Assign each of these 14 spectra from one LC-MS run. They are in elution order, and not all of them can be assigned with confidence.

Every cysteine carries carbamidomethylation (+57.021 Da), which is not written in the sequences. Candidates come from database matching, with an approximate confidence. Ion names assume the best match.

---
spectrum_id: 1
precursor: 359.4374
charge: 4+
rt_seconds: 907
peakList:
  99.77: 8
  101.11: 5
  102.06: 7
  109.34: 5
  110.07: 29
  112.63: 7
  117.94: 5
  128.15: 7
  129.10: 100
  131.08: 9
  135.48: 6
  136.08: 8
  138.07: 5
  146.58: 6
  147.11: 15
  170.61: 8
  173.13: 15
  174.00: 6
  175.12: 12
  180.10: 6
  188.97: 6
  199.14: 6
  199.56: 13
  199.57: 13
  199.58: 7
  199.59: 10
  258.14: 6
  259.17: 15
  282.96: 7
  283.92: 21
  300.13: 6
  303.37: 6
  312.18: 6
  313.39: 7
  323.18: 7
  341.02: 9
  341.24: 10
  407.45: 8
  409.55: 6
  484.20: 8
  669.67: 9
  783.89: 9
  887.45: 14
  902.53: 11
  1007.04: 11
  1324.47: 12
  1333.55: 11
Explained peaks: nothing assigned
Leading candidate: unknown

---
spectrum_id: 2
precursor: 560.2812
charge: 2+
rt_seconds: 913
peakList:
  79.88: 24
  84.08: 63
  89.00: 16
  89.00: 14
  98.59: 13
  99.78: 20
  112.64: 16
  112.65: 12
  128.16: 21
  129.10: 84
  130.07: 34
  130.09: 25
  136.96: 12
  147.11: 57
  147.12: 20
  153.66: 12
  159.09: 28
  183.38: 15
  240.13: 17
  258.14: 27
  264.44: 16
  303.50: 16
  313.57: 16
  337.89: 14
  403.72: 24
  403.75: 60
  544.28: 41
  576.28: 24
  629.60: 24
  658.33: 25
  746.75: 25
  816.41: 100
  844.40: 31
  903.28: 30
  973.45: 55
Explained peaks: {"y1+": 147.11, "y4+": 576.28, "b5+": 544.28, "b6+": 658.33, "b7+": 844.40, "b8+": 973.45, "y1-H2O+": 129.10, "y1-NH3+": 130.09, "y2-H2O+": 258.14, "a7+": 816.41, "imm K-NH3": 84.08, "imm W": 159.09}
Leading candidate: RKGSDNWEK, 0.80

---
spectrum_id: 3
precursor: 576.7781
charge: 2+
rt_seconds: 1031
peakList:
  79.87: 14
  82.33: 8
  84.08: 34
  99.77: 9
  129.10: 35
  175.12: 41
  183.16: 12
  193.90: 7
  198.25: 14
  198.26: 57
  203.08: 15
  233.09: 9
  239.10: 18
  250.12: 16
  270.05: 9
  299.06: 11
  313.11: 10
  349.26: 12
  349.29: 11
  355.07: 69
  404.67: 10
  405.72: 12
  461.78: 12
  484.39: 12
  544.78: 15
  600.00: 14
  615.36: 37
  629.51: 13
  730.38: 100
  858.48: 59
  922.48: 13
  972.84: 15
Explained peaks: {"y1+": 175.12, "y5+": 615.36, "y6+": 730.38, "y7+": 858.48, "parent-CH4SO++": 544.78, "imm K-NH3": 84.08}
Leading candidate: M(ox)M(ox)KDNNLVR, 0.75

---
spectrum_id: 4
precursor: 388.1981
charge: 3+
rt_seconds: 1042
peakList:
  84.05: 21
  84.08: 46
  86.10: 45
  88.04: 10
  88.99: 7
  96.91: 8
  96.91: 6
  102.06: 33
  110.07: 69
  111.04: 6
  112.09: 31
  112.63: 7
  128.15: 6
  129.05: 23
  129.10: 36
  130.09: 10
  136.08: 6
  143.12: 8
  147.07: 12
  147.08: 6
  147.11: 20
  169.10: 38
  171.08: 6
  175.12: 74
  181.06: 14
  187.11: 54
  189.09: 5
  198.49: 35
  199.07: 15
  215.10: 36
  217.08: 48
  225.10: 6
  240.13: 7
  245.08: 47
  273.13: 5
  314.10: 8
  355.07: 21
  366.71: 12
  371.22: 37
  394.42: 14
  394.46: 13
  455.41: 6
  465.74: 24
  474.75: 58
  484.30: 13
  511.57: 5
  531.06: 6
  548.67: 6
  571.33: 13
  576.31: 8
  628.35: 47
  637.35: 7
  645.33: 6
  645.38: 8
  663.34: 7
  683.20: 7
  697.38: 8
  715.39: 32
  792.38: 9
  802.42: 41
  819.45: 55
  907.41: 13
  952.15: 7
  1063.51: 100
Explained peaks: {"y1+": 175.12, "y6+": 645.38, "y7++": 366.71, "y8+": 819.45, "y9++": 474.75, "y10+": 1063.51, "b2+": 215.10, "y3-NH3+": 371.22, "y4-NH3+": 484.30, "y5-NH3+": 571.33, "y6-NH3+": 628.35, "y7-NH3+": 715.39, "y8-NH3+": 802.42, "y9-H2O++": 465.74, "a2+": 187.11, "int ES-CO": 189.09, "int ES-H2O": 199.07, "int ES": 217.08, "int DE": 245.08, "imm E-H2O": 84.05, "imm L/I": 86.10, "imm D": 88.04, "imm E": 102.06, "imm R-NH3": 112.09}
Leading candidate: VDESSGSIGRR, 0.98

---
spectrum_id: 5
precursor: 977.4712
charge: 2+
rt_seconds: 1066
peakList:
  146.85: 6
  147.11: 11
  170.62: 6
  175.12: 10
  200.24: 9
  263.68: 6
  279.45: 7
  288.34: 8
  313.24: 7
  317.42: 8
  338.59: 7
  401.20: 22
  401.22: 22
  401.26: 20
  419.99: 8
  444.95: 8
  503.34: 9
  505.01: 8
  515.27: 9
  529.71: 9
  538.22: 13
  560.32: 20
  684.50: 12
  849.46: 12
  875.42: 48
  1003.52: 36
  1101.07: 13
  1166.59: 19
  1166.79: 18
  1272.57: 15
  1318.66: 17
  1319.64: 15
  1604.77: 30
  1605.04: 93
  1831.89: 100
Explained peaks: nothing assigned
Leading candidate: none found

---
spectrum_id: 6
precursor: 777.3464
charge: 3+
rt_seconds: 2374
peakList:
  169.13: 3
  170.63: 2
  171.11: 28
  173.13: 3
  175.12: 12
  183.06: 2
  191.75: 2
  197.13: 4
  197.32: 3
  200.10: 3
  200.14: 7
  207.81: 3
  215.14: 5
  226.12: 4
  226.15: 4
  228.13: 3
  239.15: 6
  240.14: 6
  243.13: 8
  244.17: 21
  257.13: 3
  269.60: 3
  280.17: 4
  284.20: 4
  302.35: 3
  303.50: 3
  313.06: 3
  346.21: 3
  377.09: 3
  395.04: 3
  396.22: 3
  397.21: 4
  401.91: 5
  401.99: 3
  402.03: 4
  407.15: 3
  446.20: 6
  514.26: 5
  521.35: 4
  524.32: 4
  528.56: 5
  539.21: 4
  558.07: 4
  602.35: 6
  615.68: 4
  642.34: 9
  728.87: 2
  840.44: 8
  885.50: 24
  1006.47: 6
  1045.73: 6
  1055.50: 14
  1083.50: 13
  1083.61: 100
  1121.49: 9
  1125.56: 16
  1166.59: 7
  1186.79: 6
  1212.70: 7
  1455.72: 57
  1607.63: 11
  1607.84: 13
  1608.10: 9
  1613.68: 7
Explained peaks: nothing assigned
Leading candidate: none found

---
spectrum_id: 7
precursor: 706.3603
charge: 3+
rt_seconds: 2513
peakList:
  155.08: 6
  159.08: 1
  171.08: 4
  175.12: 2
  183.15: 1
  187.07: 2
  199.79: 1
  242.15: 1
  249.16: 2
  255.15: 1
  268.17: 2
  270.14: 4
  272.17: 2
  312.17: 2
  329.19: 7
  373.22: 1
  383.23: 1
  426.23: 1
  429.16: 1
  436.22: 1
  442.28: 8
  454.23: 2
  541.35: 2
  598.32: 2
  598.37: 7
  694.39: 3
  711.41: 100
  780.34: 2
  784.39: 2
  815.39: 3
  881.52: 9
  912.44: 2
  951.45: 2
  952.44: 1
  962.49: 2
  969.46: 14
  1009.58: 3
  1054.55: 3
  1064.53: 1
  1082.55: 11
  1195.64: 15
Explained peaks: nothing assigned
Leading candidate: no peptide assigned

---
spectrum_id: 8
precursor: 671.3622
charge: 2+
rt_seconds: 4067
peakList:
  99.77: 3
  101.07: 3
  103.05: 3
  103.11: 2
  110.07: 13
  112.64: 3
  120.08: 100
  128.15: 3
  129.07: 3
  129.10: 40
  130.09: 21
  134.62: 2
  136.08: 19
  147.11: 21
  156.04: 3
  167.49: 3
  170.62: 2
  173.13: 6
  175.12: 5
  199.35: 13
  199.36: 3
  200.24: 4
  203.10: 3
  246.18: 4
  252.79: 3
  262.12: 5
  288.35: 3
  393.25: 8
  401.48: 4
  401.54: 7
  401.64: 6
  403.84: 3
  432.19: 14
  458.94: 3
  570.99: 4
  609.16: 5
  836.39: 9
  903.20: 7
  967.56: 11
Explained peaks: {"y1+": 147.11, "y2+": 246.18, "y3+": 393.25, "y8+": 967.56, "b4+": 432.19, "b7+": 836.39, "y1-H2O+": 129.10, "y1-NH3+": 130.09, "int FN": 262.12, "imm F": 120.08}
Leading candidate: (ac)-AFNGFKEIFVK, 0.85

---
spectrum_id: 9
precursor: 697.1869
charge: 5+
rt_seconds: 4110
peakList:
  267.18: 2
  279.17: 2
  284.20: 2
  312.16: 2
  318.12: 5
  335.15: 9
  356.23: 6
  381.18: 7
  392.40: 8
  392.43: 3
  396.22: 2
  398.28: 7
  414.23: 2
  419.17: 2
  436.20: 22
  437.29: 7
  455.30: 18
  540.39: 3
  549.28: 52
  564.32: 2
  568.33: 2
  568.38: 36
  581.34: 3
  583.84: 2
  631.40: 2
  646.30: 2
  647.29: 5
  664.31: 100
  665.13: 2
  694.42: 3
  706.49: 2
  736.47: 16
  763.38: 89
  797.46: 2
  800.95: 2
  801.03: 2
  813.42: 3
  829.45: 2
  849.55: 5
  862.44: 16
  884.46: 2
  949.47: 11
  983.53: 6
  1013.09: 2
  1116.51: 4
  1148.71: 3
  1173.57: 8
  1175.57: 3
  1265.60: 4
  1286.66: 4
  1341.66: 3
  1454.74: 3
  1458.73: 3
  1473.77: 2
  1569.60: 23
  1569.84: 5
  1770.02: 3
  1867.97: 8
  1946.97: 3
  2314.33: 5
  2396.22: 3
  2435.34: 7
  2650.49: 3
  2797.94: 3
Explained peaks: nothing assigned
Leading candidate: none found

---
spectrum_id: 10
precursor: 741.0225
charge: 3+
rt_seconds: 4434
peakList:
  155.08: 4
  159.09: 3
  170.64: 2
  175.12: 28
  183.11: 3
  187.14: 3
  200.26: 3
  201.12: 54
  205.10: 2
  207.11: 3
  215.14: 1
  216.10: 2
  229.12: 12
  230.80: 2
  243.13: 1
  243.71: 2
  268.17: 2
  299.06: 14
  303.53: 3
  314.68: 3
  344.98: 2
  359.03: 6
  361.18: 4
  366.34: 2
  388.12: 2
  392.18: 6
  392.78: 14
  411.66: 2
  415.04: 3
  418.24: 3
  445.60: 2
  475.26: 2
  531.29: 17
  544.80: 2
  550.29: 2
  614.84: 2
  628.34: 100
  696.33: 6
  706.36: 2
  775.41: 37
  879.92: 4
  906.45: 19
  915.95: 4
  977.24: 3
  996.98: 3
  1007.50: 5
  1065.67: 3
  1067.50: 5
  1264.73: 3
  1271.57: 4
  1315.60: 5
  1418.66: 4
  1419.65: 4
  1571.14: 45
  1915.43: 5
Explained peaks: nothing assigned
Leading candidate: none found

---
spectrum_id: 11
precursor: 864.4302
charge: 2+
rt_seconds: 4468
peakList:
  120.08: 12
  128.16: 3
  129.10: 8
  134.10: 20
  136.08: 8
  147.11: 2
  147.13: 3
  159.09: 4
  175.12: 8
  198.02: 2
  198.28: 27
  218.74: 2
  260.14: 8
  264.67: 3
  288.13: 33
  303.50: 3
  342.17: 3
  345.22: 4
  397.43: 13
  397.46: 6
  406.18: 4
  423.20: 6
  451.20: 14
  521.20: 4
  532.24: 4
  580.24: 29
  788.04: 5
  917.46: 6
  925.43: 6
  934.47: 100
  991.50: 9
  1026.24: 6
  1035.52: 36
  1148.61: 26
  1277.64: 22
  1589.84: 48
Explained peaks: nothing assigned
Leading candidate: unidentified

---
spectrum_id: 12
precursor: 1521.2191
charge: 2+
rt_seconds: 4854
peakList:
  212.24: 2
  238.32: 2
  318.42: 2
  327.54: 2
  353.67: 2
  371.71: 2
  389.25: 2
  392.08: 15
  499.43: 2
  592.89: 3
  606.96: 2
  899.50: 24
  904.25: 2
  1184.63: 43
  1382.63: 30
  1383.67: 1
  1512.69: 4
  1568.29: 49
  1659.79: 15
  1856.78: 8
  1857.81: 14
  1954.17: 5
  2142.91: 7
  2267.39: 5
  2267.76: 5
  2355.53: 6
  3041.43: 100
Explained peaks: nothing assigned
Leading candidate: unassigned

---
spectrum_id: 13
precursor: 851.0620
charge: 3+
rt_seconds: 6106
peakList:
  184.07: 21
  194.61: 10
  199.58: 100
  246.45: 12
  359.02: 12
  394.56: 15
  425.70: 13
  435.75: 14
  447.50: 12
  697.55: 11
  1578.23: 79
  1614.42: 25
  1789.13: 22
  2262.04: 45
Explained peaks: nothing assigned
Leading candidate: not identified

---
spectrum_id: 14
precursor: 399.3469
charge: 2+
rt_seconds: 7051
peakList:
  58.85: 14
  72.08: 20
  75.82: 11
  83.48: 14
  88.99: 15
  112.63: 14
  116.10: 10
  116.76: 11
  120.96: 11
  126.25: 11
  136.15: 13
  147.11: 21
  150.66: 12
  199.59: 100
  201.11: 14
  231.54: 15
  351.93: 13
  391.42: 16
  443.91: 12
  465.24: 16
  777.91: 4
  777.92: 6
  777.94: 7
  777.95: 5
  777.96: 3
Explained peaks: nothing assigned
Leading candidate: no confident match

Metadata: The specimen is from Schistosoma mansoni. Experimental condition: material: esophageal fragment; time: adult, 45 days after mouse infection. Proteolysis: trypsin.